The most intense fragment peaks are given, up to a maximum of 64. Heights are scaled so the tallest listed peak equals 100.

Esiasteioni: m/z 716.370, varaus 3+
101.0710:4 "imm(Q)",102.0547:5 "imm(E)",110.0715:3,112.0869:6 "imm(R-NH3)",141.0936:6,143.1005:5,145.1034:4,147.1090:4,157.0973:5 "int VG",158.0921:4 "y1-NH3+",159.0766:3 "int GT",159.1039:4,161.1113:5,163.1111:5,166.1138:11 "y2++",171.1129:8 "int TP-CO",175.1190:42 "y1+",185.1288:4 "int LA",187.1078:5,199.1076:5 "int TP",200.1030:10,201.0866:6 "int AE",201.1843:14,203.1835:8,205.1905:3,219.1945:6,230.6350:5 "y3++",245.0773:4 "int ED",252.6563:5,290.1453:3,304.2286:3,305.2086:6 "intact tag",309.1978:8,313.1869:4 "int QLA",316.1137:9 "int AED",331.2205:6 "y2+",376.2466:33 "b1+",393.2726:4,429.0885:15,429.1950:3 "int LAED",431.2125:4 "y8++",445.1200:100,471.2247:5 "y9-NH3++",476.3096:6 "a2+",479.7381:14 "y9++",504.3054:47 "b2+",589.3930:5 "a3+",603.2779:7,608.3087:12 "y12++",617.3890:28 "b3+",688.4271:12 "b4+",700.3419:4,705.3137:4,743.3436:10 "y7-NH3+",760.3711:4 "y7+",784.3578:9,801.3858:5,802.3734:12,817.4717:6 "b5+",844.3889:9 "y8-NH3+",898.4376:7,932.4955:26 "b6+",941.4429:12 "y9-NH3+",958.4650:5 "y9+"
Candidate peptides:
- (+304.21)-AQLAEDVGTPTGGGEERR (prob. 0.99)
Chemical formula: C81[13C]7H147N28[15N]O33
Bonds covered: 12 of 17
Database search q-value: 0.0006
Observed mass: 2146.088 Da
Order taken from the database: V7-T9, G12-E15

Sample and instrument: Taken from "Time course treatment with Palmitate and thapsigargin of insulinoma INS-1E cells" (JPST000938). Taxon: Rattus rattus. Recorded for this sample: material: INS-1E insulinoma cells; strain: INS-1E. The peptides come from proteins digested with trypsin. Acquired on LTQ Orbitrap Velos with HCD.